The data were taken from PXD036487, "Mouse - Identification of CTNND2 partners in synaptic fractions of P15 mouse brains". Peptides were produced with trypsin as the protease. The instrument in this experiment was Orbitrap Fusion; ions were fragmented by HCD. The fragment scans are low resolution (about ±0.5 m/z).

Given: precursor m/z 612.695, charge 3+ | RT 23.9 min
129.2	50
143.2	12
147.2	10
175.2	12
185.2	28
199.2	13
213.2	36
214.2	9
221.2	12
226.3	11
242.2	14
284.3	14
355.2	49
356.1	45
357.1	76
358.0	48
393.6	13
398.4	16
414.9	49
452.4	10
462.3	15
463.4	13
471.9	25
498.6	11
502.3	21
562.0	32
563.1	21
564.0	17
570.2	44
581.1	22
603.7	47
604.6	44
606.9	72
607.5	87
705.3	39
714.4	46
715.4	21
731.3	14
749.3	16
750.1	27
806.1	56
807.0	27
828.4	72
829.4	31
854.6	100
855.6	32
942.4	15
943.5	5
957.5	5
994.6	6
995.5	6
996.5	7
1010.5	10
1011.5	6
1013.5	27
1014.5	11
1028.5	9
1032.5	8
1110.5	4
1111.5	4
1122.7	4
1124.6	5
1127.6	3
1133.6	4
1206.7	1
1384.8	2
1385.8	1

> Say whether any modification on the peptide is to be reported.
The answer is no.

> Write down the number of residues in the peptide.
It contains 17 residues.

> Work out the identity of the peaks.
175.2 = y1 +R, 502.3 = y4 +KAQ, 714.4 = y6 +PD, 957.5 = y8 +KD, 1028.5 = y9 +A, 1127.6 = y10 +V, 1384.8 = y13 +GTV, 462.3 = y13+++, 749.3 = y14++ +I, 806.1 = y15++ +L, 854.6 = y16++ +P, 570.2 = y16+++, 226.3 = b2 +KP, 452.4 = b4 +LI, 355.2 = b7++ +GTV, 1122.7 = b11, 562.0 = b11++, 1010.5 = y9-H2O, 1110.5 = y10-NH3, 606.9 = prec-H2O+++, 715.4 = y6 M+1, 1385.8 = y13 M+1

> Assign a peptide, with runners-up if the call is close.
KPLIGTVVAKDPDKAQR (0.99)

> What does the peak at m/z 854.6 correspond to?
The ion y16++ accounts for m/z 854.6: the last 16 residues (PLIGTVVAKDPDKAQR), charge 2+.